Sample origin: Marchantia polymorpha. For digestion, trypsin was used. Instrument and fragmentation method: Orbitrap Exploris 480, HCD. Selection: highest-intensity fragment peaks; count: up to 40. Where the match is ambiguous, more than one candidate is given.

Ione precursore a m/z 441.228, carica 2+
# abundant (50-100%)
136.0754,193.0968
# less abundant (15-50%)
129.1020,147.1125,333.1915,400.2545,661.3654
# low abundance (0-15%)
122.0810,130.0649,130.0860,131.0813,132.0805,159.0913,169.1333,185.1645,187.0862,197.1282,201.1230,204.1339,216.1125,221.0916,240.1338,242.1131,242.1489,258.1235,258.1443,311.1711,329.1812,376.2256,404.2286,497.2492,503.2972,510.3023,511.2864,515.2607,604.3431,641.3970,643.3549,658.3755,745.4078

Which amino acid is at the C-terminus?
K, lysine.

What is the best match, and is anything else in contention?
GYGTVAWK
Est. probability: 0.99
Could also be: nothing close

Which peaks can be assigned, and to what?
- y_1, 147.1125
- y_2, 333.1915
- y_3, 404.2286
- y_4, 503.2972
- y_5, 604.3431
- y_6, 661.3654
- b_2, 221.0916
- y_1-H2O, 129.1020
- y_1-NH3, 130.0860
- y_6-H2O, 643.3549
- a_2, 193.0968
- internal TV, 201.1230
- internal GTV-H2O, 240.1338
- internal AW, 258.1235
- internal GTV, 258.1443
- internal GTVA, 329.1812
- Imm-Y, 136.0754
- Imm-W, 159.0913

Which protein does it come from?
Cellulose synthase (AXG93_702s1210, A0A176W919), residues 224 to 231.

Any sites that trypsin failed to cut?
None were missed.

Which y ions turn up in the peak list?
y1, y2, y3, y4, y5 and y6.

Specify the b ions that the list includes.
b2.